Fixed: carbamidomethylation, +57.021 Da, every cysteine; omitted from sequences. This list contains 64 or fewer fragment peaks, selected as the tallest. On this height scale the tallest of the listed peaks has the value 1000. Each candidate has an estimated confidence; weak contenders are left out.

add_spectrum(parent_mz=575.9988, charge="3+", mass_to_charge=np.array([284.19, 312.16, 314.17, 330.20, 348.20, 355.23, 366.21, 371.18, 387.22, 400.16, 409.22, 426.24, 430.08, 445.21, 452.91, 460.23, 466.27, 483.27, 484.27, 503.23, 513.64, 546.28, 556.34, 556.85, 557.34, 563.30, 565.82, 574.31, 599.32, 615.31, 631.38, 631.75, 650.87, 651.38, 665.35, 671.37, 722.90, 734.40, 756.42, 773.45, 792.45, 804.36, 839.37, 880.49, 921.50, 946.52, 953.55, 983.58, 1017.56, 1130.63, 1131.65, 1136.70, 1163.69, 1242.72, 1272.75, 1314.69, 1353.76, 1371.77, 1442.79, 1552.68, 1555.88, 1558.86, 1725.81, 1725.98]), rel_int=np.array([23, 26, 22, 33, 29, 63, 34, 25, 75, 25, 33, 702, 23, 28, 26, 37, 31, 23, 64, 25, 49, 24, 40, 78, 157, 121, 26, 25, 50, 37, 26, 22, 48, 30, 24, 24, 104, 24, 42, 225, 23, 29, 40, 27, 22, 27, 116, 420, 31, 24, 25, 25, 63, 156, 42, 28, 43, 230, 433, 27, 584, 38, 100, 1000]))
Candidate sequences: {"GILAEMKPLPLHPPGR": "99%"}
Mods: none; Precursor error: -0.8 ppm; Bond coverage: 9 of 15; Observed mass: 1724.975 Da; Order not shown by the fragments: G1-I2, P8-L9, P10-L11, P13-R16
Interpreted peaks:
b3: 284.19
y3-NH3: 312.16
int LAE: 314.17
int PLH: 348.20
b4: 355.23
y7++: 387.22
y4-NH3: 409.22
y4: 426.24
int LAEM: 445.21
b5-H2O: 466.27
b5: 484.27
y5-NH3: 546.28
y10++: 556.34
y5: 563.30
int PLHPPG: 599.32
b6: 615.31
b12++: 650.87
y7-NH3: 756.42
y7: 773.45
b9: 953.55
y9: 983.58
b11: 1163.69
y11: 1242.72
y12-H2O: 1353.76
y12: 1371.77
y13: 1442.79
y14: 1555.88
precursor: 1725.98

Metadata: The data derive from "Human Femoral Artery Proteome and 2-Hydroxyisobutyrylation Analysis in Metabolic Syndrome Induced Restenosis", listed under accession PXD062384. Species sampled: Homo sapiens. The digest was prepared with trypsin. Mass spectrometer: timsTOF Pro. Fragment peaks have been charge-reduced to 1+ wherever their charge could be determined.